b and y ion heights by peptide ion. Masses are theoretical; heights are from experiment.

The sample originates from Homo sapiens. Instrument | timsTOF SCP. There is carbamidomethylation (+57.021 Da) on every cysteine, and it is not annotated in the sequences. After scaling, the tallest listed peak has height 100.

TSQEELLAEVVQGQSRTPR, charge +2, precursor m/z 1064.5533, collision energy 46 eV
mass=317.146, height=100 = b3+
mass=373.219, height=25 = y3+
mass=616.353, height=43 = y5+
mass=801.399, height=34 = b7+
mass=929.491, height=33 = y8+
mass=1327.708, height=13 = y12+

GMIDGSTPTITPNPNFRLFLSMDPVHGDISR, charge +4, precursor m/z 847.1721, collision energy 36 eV
mass=302.153, height=34 = b3+
mass=342.675, height=48 = y6++
mass=375.235, height=59 = y3+
mass=392.209, height=38 = y7++
mass=417.180, height=32 = b4+
mass=440.735, height=54 = y8++
mass=474.202, height=55 = b5+
mass=490.262, height=63 = y4+
mass=498.249, height=81 = y9++
mass=547.283, height=51 = y5+
mass=561.234, height=43 = b6+
mass=563.769, height=100 = y10++
mass=607.285, height=96 = y11++
mass=662.281, height=62 = b7+
mass=684.342, height=38 = y6+
mass=737.361, height=9 = y13++
mass=783.411, height=29 = y7+
mass=880.464, height=56 = y8+
mass=973.466, height=34 = b10+
mass=995.490, height=45 = y9+
mass=1030.517, height=47 = b19++
mass=1051.036, height=44 = y18++
mass=1074.514, height=70 = b11+
mass=1156.584, height=57 = y20++
mass=1207.108, height=38 = y21++
mass=1213.563, height=27 = y11+
mass=1362.700, height=8 = y24++

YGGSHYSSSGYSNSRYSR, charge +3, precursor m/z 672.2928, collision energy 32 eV
mass=213.111, height=39 = y3++
mass=365.146, height=24 = b4+
mass=425.214, height=18 = y3+
mass=435.215, height=42 = y7++
mass=502.204, height=31 = b5+
mass=545.257, height=54 = y9++
mass=573.728, height=7 = b11++
mass=588.773, height=81 = y10++
mass=675.805, height=100 = y12++
mass=757.337, height=46 = y13++
mass=825.866, height=7 = y14++
mass=869.382, height=43 = y15++
mass=926.404, height=66 = y17++

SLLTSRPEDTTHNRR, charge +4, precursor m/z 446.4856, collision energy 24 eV
mass=314.207, height=29 = b3+
mass=331.220, height=31 = y2+
mass=342.188, height=50 = y5++
mass=392.712, height=100 = y6++
mass=445.263, height=37 = y3+
mass=450.226, height=72 = y7++
mass=563.273, height=60 = y9++
mass=582.322, height=31 = y4+
mass=601.307, height=43 = b11++
mass=726.857, height=48 = b13++

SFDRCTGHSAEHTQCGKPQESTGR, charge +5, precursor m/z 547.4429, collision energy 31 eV
mass=350.135, height=10 = b3+
mass=420.220, height=61 = y4+
mass=481.201, height=100 = b8++
mass=506.236, height=55 = b4+
mass=524.717, height=48 = b9++
mass=549.263, height=22 = y5+
mass=560.235, height=97 = b10++
mass=560.264, height=59 = y10++
mass=624.757, height=98 = b11++
mass=666.266, height=34 = b5+
mass=677.321, height=48 = y6+
mass=693.286, height=58 = b12++
mass=774.374, height=21 = y7+
mass=807.839, height=51 = b14++
mass=824.336, height=46 = b7+
mass=887.855, height=40 = b15++

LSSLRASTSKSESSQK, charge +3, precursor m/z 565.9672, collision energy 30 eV
mass=288.155, height=66 = b3+
mass=333.159, height=57 = y6++
mass=358.208, height=19 = b7++
mass=362.203, height=9 = y3+
mass=397.206, height=90 = y7++
mass=440.722, height=51 = y8++
mass=449.235, height=40 = y4+
mass=491.246, height=39 = y9++
mass=516.296, height=85 = b10++
mass=534.762, height=48 = y10++
mass=557.341, height=50 = b5+
mass=578.278, height=30 = y5+
mass=624.333, height=55 = b12++
mass=665.310, height=40 = y6+
mass=711.365, height=58 = b14++
mass=715.410, height=48 = b7+
mass=748.389, height=46 = y14++
mass=775.394, height=57 = b15++
mass=791.905, height=100 = y15++
mass=793.405, height=40 = y7+
mass=816.457, height=35 = b8+
mass=880.437, height=45 = y8+
mass=903.489, height=29 = b9+

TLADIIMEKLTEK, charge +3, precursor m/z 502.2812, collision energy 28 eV
mass=377.203, height=52 = y3+
mass=552.820, height=83 = y9++
mass=618.382, height=94 = y5+
mass=645.852, height=100 = y11++
mass=747.425, height=58 = y6+
mass=878.465, height=47 = y7+
mass=991.549, height=41 = y8+

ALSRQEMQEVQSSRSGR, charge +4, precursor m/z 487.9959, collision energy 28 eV
mass=319.172, height=22 = y3+
mass=389.202, height=65 = y7++
mass=428.262, height=30 = b4+
mass=438.736, height=100 = y8++
mass=503.257, height=62 = y9++
mass=556.320, height=34 = b5+
mass=567.286, height=65 = y10++
mass=632.807, height=72 = y11++
mass=649.338, height=21 = y6+
mass=685.363, height=67 = b6+
mass=697.328, height=25 = y12++
mass=761.357, height=42 = y13++
mass=777.396, height=40 = y7+
mass=816.403, height=14 = b7+
mass=876.465, height=13 = y8+

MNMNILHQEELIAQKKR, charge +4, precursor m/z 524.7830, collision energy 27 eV
mass=246.091, height=76 = b2+
mass=303.214, height=50 = y2+
mass=372.248, height=53 = y6++
mass=377.131, height=47 = b3+
mass=431.309, height=40 = y3+
mass=491.733, height=50 = b8++
mass=559.367, height=50 = y4+
mass=620.776, height=79 = b10++
mass=630.405, height=100 = y5+
mass=690.391, height=72 = y11++
mass=743.489, height=46 = y6+
mass=746.933, height=40 = y12++
mass=803.475, height=46 = y13++
mass=856.573, height=20 = y7+
mass=860.497, height=68 = y14++
mass=985.615, height=28 = y8+
mass=1114.658, height=41 = y9+

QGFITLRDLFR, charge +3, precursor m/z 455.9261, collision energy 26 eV
mass=410.245, height=99 = y6++
mass=435.271, height=73 = y3+
mass=460.769, height=78 = y7++
mass=517.311, height=100 = y8++
mass=550.298, height=82 = y4+
mass=590.846, height=60 = y9++
mass=619.356, height=58 = y10++